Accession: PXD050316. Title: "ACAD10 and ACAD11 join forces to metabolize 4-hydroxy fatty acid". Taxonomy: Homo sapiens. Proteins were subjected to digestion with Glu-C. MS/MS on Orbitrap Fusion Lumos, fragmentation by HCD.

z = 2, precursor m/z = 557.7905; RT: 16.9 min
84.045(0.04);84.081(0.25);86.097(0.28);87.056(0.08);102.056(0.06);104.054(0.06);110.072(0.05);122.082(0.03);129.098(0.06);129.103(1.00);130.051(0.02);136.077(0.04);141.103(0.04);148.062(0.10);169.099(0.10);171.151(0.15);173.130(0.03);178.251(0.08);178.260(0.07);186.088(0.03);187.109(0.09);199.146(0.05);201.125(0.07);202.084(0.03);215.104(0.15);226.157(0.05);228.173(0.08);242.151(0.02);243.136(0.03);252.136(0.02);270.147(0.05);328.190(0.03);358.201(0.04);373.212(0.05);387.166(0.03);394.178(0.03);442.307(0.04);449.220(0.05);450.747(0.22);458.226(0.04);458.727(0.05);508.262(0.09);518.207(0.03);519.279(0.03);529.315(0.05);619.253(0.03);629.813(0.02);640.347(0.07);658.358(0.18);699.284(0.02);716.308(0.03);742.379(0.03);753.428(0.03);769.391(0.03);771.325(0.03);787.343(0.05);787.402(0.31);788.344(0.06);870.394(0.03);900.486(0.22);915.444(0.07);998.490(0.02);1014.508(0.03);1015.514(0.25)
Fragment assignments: 84.045: Imm-E-18; 84.081: Imm-K-17; 86.097: Imm-L/I; 102.056: Imm-E; 130.051: y(1)-18; 148.062: y(1); 187.109: a(2); 215.104: b(2); 328.190: b(3); 373.212: y(3); 450.747: y(7)(2+); 508.262: y(8)(2+); 529.315: y(4); 640.347: y(5)-18; 658.358: y(5); 742.379: b(6); 769.391: y(6)-18; 787.402: y(6); 900.486: y(7); 998.490: y(8)-17; 1015.514: y(8)
Candidate: VDIEERPKE
Assignment confidence: 99%
Other candidates: none
Modifications: none
Molecular formula: C47H79N13O18
Intensity explained: 46%
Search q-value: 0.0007
Precursor neutral mass: 1113.566 Da
Order not shown by the fragments: P7-K8